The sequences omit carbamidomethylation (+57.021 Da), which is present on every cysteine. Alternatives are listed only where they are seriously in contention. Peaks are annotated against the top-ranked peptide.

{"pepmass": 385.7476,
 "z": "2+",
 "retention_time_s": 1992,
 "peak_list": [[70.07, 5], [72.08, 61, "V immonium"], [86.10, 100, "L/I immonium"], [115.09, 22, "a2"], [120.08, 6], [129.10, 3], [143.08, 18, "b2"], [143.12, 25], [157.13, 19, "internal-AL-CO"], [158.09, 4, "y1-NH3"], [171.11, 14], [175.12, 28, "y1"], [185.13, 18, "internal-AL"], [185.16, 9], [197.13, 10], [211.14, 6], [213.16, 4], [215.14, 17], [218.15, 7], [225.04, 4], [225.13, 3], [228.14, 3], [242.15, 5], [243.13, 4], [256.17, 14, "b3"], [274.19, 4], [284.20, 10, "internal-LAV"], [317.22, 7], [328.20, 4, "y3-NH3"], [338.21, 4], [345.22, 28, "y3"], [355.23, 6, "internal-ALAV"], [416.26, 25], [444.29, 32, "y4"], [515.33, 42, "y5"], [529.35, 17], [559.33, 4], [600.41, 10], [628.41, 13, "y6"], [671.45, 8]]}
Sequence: AALAVGLR - confident, 99%
Mods: none | Elemental formula: C34H63N11O9 | Precursor mass error: -0.5 ppm | Explained intensity: 67% | Cleavages seen: 5 of 7 | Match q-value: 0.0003 | Protein match: Methyltransferase (FRAAL5015, Q0RFT6) | Location: 209-216 | Protein's organism: Frankia alni | Measured neutral mass: 769.481 Da | Residues the ladder does not order: G6-L7
Likely co-fragmented peptide: VAGLLVAK, charge 2, m/z 385.76; its peaks: b2 171.11, y2 218.15, b3 228.14, y3 317.22, y6 600.41, y7 671.45

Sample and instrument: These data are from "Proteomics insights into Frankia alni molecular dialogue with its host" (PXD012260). Sampled organism(s): Frankia alni ACN14a. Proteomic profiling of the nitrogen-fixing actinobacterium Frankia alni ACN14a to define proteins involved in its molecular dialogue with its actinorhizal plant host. The digesting enzyme was trypsin. Instrument: Q Exactive.